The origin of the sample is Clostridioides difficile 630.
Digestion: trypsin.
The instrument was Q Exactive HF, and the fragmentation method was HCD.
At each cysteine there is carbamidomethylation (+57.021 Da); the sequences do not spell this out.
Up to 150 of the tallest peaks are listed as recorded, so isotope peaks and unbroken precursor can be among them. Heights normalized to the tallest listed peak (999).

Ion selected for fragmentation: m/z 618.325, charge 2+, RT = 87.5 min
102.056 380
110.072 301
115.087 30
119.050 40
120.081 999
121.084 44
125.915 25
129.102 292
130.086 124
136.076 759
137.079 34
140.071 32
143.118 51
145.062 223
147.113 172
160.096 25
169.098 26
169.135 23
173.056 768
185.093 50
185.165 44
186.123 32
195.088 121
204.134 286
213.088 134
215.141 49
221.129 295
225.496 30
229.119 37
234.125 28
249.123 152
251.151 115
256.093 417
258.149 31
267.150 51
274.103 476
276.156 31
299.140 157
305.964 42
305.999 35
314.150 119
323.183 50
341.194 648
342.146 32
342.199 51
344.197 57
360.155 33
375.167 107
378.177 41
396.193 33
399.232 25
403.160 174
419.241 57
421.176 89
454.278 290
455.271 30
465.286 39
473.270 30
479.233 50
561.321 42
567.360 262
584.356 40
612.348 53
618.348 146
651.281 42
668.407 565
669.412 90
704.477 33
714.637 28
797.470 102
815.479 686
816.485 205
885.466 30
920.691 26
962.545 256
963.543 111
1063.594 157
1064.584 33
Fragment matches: 102.06 (imm(E)), 110.07 (imm(H)), 120.08 (imm(F)), 121.08 (imm(F) M+1), 129.10 (y1-H2O), 130.09 (y1-NH3), 145.06 (a1), 147.11 (y1), 173.06 (b1), 186.12 (y2-H2O), 195.09 (internal-HG), 204.13 (y2), 215.14 (internal-TI), 221.13 (internal-TF-CO), 249.12 (internal-TF), 251.15 (internal-LH), 256.09 (b2-H2O), 274.10 (b2), 323.18 (y3-H2O), 341.19 (y3), 342.20 (y3 M+1), 396.19 (internal-TFF), 403.16 (b3-H2O), 421.18 (b3), 454.28 (y4), 465.29 (internal-TILH), 567.36 (y5), 651.28 (b5-H2O), 668.41 (y6), 669.41 (y6 M+1), 797.47 (y7-H2O), 815.48 (y7), 816.49 (y7 M+1), 962.55 (y8), 963.54 (y8 M+1), 1063.59 (y9)
Candidate sequences: {"[+43.0058]-ETFFTILHGK": "probable"}
Calculated mass: 1234.6346 Da | Explained intensity: 77%